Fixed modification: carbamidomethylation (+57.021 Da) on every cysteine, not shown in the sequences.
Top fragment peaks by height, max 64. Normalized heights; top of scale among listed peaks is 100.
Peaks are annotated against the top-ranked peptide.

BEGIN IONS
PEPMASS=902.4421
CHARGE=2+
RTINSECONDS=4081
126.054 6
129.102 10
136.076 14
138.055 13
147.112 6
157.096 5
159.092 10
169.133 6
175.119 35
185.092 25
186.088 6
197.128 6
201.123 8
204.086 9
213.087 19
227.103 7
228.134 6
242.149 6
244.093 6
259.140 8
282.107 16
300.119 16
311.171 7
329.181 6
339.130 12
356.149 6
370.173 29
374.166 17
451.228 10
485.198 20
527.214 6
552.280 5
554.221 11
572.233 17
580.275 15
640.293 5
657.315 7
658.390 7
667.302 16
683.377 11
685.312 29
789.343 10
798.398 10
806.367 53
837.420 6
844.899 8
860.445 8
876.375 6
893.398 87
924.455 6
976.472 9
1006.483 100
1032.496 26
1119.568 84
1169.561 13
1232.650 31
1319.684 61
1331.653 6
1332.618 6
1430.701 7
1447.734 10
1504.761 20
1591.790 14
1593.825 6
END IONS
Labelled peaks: 175.12 (y1 +R), 451.23 (y3 +FE), 580.28 (y4 +E), 806.37 (y6 +PE), 893.40 (y7 +S), 1006.48 (y8 +L), 1119.57 (y9 +I), 1232.65 (y10 +L), 1319.68 (y11 +S), 1447.73 (y12 +Q), 1504.76 (y13 +G), 1591.79 (y14 +S), 213.09 (b2 +DP), 300.12 (b3 +S), 485.20 (b5 +GQ), 572.23 (b6 +S), 685.31 (b7 +L), 798.40 (b8 +I), 789.34 (y6-NH3), 876.38 (y7-NH3), 282.11 (b3-H2O), 339.13 (b4-H2O), 554.22 (b6-H2O), 667.30 (b7-H2O), 185.09 (a2), 657.32 (a7), 186.09 (int(GQ)), 201.12 (int(SL)), 227.10 (int(PE)), 311.17 (int(QSL-H2O)), 329.18 (int(QSL)), 370.17 (int(PSGQ))
Best hit: DPSGQSLILSPEEFER (confidence 99%)
Modified residues: none | Error: +0.5 ppm | Bonds covered: 12 of 15 | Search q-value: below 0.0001 | Order taken from the database: D1-P2, P11-E12, F14-E15

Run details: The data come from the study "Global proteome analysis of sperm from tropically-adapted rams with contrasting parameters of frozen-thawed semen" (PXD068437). The biological material was derived from Ovis aries. Recorded for this sample: strain: hair sheep. The proteins were cleaved with trypsin. The instrument used was Q Exactive Plus.